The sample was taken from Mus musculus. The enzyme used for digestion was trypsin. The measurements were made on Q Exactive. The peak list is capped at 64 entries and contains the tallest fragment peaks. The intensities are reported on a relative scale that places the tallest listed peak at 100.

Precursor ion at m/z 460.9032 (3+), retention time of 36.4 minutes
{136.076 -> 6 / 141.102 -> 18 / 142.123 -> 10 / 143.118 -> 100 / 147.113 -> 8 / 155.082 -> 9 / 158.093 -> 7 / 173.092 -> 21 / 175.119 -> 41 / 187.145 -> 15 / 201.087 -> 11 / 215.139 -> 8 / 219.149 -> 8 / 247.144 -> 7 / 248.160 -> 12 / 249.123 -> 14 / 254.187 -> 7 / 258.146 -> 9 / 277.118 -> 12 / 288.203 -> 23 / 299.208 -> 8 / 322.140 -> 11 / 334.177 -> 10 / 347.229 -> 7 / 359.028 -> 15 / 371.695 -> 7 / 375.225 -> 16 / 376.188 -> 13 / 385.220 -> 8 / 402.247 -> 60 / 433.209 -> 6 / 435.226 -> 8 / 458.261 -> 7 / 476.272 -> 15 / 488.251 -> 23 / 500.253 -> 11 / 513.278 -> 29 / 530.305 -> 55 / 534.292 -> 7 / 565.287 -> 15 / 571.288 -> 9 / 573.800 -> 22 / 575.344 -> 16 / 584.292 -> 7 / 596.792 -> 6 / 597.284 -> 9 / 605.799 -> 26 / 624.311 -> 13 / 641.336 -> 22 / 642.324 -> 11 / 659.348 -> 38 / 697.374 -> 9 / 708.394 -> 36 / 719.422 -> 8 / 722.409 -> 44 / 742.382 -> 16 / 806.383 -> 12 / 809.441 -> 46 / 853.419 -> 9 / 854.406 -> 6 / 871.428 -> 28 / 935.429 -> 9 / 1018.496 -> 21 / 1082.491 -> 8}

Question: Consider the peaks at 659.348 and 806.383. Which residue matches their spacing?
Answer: The gap amounts to 147.035; the matching residue is methionine (M) with oxidation at residue mass 147.035.

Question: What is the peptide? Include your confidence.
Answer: [Carbamidomethyl]-IKFEM[Oxidation]EQNLR, probable, 85%

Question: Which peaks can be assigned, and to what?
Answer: a1 at 143.118 | y3 at 402.247 | y4 at 530.305 | y1 at 175.119 | y5 at 659.348 | y4-NH3 at 513.278 | y7-CH4SO at 871.428 | y9++ at 605.799 | y2 at 288.203 | y9-CH4SO++ at 573.800 | y5-H2O at 641.336 | y8-CH4SO at 1018.496 | b2-H2O++ at 141.102 | y6-CH4SO at 742.382 | FE-CO internal at 249.123 | FE internal at 277.118 | y6 at 806.383 | y5-NH3 at 642.324 | y9-NH3++ at 597.284 | y7 at 935.429 | y8 at 1082.491 | b2 at 299.208 | y3-NH3 at 385.220 | y1-NH3 at 158.093 | y9-H2O++ at 596.792

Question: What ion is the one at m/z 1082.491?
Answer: m/z 1082.491 = y8; the last 8 residues (FEMEQNLR), charge 1+.